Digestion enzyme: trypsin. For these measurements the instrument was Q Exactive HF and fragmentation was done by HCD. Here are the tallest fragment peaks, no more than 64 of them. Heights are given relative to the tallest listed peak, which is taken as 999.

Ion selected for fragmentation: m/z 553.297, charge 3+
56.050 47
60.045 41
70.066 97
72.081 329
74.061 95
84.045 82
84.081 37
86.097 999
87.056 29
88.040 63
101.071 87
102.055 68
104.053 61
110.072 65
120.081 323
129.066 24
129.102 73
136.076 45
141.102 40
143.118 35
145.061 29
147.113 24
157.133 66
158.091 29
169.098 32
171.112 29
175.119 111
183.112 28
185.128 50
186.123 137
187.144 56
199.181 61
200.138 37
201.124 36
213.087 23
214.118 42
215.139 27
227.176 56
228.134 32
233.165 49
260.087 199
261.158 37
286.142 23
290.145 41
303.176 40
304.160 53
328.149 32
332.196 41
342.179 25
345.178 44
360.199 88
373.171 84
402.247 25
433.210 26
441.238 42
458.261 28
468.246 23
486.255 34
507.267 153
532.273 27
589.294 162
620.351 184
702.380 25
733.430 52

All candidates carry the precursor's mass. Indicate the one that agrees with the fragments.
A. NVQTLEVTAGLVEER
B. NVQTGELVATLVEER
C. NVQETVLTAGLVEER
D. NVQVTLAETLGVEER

(D)

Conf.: 0.99
Identified fragments: [(86.097, "imm L/I"), (72.081, "imm V"), (589.294, "y(5)"), (186.123, "a(2)"), (175.119, "y(1)"), (74.061, "imm T"), (101.071, "imm Q"), (84.045, "imm E-H2O"), (102.055, "imm E"), (157.133, "internal-LA-CO"), (187.144, "internal-TL-CO"), (304.160, "y(2)"), (185.128, "internal-LA"), (441.238, "b(4)"), (214.118, "b(2)"), (200.138, "internal-VQ-CO"), (201.124, "internal-VT"), (143.118, "internal-LG-CO"), (228.134, "internal-VQ"), (171.112, "internal-LG"), (158.091, "y(1)-NH3"), (87.056, "a(1)"), (183.112, "internal-VT-H2O"), (532.273, "y(4)"), (215.139, "internal-TL"), (433.210, "y(3)"), (342.179, "b(3)"), (702.380, "y(6)"), (286.142, "y(5)-H2O^2")]